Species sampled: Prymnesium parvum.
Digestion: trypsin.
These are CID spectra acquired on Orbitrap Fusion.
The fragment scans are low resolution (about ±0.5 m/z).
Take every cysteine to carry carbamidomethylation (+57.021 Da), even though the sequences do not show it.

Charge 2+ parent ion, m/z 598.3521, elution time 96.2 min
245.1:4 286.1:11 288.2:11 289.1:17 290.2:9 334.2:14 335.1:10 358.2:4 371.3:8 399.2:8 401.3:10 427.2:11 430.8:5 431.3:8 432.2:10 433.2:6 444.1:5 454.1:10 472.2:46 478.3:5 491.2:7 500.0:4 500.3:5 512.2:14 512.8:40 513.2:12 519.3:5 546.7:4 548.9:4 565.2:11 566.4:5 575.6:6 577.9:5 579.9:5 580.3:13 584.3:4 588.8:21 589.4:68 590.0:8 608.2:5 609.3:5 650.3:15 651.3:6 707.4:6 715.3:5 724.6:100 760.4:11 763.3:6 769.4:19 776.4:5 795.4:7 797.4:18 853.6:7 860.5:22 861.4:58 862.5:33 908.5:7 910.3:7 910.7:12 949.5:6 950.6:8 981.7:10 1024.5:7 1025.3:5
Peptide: VDAGEPLLLLR (99%)
PTMs: none
Precursor error: -6.3 ppm
Matched intensity: 36%
Bonds covered: 7 of 10
Protein match: acetyl-CoA carboxylase (AB1Y20_000304, A0AB34K852)
Residues: 604-614
Order not shown by the fragments: P6-L8, L10-R11
Assigned peaks: y2 = 288.2, y3 = 401.3, y6 = 724.6, y7 = 853.6, y8 = 910.7, y9 = 981.7, y10 2+ = 548.9, b3 = 286.1, b5 = 472.2, b8 = 795.4, b9 = 908.5, b5-H2O = 454.1, prec-H2O 2+ = 589.4